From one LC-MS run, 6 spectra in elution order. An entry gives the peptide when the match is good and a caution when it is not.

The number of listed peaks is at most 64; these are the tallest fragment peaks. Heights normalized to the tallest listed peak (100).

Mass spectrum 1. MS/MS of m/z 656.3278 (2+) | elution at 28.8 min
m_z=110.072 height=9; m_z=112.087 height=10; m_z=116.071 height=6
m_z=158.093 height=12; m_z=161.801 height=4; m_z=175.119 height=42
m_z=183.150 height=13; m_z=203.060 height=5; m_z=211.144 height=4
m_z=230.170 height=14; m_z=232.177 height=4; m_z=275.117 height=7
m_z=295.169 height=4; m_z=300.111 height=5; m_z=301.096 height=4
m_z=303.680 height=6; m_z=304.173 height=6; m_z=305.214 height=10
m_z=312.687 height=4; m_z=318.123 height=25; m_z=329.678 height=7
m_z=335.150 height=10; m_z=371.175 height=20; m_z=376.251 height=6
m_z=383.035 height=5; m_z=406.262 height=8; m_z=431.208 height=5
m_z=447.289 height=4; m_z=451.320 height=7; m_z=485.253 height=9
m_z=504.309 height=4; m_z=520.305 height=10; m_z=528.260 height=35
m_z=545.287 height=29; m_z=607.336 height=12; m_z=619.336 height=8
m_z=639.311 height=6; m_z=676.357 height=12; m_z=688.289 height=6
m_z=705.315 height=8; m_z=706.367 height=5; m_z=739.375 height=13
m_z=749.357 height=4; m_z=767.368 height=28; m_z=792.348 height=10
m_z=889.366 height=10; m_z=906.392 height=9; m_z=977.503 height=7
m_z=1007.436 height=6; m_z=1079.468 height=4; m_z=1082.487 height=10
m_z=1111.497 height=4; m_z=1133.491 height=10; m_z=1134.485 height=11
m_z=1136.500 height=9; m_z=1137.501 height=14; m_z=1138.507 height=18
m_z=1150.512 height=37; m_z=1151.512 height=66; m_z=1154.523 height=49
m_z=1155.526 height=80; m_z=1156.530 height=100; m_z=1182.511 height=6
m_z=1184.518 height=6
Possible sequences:
1. [+304.2071]-TNSC[+57.0215]PLC[+57.0215]R | 99%
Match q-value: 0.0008
Fragment assignments:
- R-17 immonium, 112.087
- y1-17, 158.093
- y1, 175.119
- tag ion, 305.214
- y2-17, 318.123
- y2, 335.150
- internal-C[+57.0215]PL, 371.175
- b1, 406.262
- y3-17, 431.208
- b2, 520.305
- y4-17, 528.260
- y4, 545.287
- b3, 607.336
- y5-17, 688.289
- y5, 705.315
- a4, 739.375
- b4-18, 749.357
- b4, 767.368
- y6, 792.348
- y7-17, 889.366
- y7, 906.392
- b6, 977.503

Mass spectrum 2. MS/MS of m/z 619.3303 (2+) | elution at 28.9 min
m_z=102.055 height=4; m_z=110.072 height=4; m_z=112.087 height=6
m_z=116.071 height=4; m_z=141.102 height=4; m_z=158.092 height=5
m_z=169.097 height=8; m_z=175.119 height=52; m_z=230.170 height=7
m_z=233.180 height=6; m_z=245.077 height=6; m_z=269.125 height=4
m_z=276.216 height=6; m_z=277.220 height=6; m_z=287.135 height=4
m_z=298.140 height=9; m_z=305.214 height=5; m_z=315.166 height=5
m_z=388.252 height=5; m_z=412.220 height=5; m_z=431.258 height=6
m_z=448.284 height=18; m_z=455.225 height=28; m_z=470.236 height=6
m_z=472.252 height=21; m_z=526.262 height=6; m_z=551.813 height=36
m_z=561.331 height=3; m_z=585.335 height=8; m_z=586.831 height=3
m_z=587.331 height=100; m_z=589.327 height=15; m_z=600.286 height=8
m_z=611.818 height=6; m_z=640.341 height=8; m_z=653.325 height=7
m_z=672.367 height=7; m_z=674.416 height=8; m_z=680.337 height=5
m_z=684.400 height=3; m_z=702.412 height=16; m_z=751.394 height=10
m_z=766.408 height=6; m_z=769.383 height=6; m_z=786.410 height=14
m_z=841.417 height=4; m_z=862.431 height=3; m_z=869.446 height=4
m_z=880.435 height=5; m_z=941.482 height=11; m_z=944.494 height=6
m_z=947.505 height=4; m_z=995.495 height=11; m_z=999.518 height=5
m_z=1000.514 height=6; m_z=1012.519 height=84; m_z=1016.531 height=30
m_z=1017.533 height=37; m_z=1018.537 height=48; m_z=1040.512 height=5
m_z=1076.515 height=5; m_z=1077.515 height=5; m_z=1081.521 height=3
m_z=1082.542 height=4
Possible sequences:
1. [+304.2071]-M[+15.9949]NSLPAER | 99%
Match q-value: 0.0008
Fragment assignments:
- E immonium, 102.055
- R-17 immonium, 112.087
- y1-17, 158.092
- y1, 175.119
- y2-17, 287.135
- tag ion, 305.214
- y4-17, 455.225
- y4, 472.252
- y5, 585.335
- parent-64^2, 587.331
- b3-64, 589.327
- b3, 653.325
- y6, 672.367
- b4-64, 702.412
- b4, 766.408
- y7-17, 769.383
- y7, 786.410

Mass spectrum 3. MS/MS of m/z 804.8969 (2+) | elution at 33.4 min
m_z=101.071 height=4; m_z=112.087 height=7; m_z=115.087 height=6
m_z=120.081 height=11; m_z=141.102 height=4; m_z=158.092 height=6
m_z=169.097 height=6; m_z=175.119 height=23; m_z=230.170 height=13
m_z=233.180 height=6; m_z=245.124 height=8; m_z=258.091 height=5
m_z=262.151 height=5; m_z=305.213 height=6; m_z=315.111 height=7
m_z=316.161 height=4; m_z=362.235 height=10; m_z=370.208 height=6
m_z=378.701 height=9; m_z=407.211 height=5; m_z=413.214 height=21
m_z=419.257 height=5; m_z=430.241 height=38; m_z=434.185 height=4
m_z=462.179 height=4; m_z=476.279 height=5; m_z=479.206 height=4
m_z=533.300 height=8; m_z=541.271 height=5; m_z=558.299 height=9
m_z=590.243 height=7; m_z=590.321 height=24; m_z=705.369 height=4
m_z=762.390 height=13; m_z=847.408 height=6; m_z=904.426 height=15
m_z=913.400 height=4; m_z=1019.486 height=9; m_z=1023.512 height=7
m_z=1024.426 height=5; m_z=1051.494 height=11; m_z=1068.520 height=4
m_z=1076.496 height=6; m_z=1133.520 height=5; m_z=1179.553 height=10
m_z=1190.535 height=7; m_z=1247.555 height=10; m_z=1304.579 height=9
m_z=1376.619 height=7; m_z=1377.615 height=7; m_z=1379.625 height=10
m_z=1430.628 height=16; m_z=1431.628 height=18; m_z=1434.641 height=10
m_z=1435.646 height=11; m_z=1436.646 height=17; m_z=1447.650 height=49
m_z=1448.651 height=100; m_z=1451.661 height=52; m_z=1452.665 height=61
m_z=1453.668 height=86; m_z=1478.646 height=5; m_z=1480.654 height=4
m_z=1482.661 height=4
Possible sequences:
1. [+304.2071]-GGGGGPC[+57.0215]GFQPASR | 99%
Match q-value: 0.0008
Fragment assignments:
- Q immonium, 101.071
- R-17 immonium, 112.087
- F immonium, 120.081
- y1-17, 158.092
- y1, 175.119
- y2-17, 245.124
- y2, 262.151
- tag ion, 305.213
- internal-GPC[+57.0215], 315.111
- y3-17, 316.161
- b1, 362.235
- y4-17, 413.214
- b2, 419.257
- y4, 430.241
- internal-PC[+57.0215]GF, 462.179
- b3, 476.279
- b4, 533.300
- y5-17, 541.271
- y5, 558.299
- internal-PC[+57.0215]GFQ, 590.243
- b5, 590.321
- y6, 705.369
- y7, 762.390
- b7, 847.408
- b8, 904.426
- b9, 1051.494
- y10, 1076.496
- y11, 1133.520
- b10, 1179.553
- y12, 1190.535
- y13, 1247.555

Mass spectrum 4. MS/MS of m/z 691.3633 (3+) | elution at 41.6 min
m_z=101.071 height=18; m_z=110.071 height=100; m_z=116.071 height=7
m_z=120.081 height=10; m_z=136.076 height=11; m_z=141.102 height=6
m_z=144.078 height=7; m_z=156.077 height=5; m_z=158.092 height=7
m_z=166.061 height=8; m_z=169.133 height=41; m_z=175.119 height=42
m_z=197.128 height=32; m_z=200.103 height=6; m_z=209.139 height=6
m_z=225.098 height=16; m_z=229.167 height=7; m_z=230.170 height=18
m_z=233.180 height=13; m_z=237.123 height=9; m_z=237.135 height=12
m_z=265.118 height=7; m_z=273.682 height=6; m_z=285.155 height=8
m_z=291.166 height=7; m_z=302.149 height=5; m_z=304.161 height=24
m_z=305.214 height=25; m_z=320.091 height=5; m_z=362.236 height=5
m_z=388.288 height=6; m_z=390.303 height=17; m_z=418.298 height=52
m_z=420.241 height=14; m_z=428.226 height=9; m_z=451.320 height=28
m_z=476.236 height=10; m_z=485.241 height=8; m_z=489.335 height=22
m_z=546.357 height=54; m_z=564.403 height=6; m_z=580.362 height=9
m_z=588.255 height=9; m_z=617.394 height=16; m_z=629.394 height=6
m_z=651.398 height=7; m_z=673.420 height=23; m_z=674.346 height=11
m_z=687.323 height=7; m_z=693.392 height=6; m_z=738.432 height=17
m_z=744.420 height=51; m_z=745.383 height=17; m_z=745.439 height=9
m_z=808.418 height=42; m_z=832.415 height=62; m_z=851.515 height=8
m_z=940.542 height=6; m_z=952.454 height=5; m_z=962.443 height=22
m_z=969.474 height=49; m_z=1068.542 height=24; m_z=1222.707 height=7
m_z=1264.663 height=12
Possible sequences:
1. [+304.2071]-IAGM[+15.9949]DPVVHSALQEER | 99%
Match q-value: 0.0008
Fragment assignments:
- Q immonium, 101.071
- H immonium, 110.071
- y1-17, 158.092
- internal-PV-28, 169.133
- y1, 175.119
- internal-PV, 197.128
- internal-VH-28, 209.139
- internal-HS, 225.098
- internal-VH, 237.135
- y2, 304.161
- tag ion, 305.214
- internal-GM[+15.9949]D, 320.091
- a1, 390.303
- b1, 418.298
- y8-18^2, 476.236
- y8^2, 485.241
- b2, 489.335
- b3, 546.357
- b4-64, 629.394
- y5, 674.346
- b4, 693.392
- b5-64, 744.420
- y6, 745.383
- b5, 808.418
- y7, 832.415
- b7-64, 940.542
- y8-17, 952.454
- y8, 969.474
- y9, 1068.542
- y11, 1264.663

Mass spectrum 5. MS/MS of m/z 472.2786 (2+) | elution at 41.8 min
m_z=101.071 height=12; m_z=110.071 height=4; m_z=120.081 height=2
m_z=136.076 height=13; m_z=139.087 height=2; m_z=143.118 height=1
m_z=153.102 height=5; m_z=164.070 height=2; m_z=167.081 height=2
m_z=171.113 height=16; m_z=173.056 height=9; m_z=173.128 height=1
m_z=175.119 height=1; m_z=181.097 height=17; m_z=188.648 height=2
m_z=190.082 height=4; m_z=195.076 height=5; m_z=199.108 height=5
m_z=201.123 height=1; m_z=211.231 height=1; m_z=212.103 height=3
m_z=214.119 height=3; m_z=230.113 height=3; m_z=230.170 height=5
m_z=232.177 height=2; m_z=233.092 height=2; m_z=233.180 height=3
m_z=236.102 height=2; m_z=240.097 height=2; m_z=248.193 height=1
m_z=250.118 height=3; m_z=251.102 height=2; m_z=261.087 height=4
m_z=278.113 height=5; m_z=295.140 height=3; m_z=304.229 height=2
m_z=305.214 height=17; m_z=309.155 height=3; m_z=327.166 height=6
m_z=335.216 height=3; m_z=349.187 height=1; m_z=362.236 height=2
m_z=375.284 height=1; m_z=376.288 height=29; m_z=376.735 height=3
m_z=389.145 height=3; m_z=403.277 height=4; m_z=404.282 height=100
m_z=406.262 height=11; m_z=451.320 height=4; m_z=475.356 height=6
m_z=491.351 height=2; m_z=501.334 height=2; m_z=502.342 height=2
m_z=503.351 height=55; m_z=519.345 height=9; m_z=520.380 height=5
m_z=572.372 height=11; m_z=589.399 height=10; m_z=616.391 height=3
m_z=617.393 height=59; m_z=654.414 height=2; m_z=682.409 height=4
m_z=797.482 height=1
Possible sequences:
1. [+304.2071]-LGAAPNP | 70%
Fragment assignments:
- y2-18, 212.103
- y2, 230.113
- tag ion, 305.214
- y3-18, 309.155
- y3, 327.166
- a4, 589.399
- b4, 617.393

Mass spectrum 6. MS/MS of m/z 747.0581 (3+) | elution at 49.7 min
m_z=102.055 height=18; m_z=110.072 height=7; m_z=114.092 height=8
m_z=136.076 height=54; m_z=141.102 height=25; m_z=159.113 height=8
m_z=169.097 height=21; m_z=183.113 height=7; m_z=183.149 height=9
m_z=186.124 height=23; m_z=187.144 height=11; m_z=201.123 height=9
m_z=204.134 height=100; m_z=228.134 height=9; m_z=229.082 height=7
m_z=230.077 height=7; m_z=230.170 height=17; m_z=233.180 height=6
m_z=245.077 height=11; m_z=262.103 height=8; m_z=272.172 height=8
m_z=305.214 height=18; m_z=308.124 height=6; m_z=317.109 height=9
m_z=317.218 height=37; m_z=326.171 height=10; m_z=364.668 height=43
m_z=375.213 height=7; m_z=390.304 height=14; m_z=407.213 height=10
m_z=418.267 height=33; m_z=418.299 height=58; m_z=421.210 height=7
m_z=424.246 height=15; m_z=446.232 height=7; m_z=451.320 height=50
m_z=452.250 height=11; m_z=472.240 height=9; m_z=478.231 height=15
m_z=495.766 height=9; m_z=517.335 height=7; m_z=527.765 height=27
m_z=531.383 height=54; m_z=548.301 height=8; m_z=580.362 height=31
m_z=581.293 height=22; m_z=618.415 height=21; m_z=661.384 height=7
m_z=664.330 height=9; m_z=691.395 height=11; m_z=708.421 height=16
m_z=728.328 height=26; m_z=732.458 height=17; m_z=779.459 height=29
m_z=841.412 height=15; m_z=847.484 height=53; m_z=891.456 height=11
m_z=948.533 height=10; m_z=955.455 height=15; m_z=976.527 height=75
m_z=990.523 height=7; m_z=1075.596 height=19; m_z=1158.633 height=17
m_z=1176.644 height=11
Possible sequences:
1. [+304.2071]-M[+15.9949]EM[+15.9949]INVSGYVAQEK[+304.2071] | 99%
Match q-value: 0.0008
Fragment assignments:
- E immonium, 102.055
- Y immonium, 136.076
- tag ion, 305.214
- internal-SGY, 308.124
- y1, 451.320
- b1, 452.250
- y2, 580.362
- b2, 581.293
- b3-64, 664.330
- y3-17, 691.395
- y3, 708.421
- b3, 728.328
- y4, 779.459
- b4, 841.412
- b5-64, 891.456
- b5, 955.455
- b6-64, 990.523

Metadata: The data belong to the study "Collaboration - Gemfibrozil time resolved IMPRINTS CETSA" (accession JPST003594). Origin (species): Homo sapiens. Time-resolved IMPRINTS-CETSA (thermal shift proteomics) study of PC3 prostate cancer cells treated with 1 mM gemfibrozil, to find proteins whose thermal stability changes over time after treatment. DMSO control and four treatment times (30 min, 2 h, 6 h, 12 h) in three biological replicates were TMT16-multiplexed per heating temperature and fractionated before LC-MS. Sample details: strain: PC3; fraction: 7. Proteolysis: trypsin. Which instrument and fragmentation? Q Exactive and HCD.